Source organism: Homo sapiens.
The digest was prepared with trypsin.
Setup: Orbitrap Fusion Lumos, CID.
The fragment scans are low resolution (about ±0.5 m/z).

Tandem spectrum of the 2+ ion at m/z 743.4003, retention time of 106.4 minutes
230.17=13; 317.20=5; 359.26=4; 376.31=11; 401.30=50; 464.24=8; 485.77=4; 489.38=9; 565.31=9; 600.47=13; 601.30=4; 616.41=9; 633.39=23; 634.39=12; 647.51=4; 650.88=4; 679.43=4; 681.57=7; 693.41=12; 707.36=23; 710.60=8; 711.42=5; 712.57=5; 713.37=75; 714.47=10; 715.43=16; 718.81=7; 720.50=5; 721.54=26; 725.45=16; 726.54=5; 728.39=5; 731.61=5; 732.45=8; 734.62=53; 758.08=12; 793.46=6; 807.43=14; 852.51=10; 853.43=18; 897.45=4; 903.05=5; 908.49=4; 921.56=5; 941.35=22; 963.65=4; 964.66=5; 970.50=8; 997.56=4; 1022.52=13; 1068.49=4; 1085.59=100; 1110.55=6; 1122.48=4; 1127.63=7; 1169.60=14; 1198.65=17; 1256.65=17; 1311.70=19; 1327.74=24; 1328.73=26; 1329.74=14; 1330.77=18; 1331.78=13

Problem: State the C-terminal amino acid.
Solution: Arginine, written R.

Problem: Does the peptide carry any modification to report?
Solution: Yes, this peptide has a TMT 6/10/11-plex tag on the N-terminus.

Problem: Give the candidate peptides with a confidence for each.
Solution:
#1 [+229.1629]-SFTQNYDLLR, confident, 99%

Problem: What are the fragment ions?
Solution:
1085.59 → b7
734.62 → prec-H2O++
401.30 → y3
1311.70 → b9
1198.65 → b8
1169.60 → y9
807.43 → b5
1022.52 → y8
693.41 → b4
565.31 → b3
464.24 → b2
970.50 → b6
793.46 → y6
921.56 → y7
317.20 → b1
679.43 → y5
1068.49 → b7-NH3

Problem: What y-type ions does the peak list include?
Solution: y3, y5, y6, y7, y8 and y9.

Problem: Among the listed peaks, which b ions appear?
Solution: b1, b2, b3, b4, b5, b6, b7, b8 and b9.

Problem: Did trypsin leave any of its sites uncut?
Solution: It has none.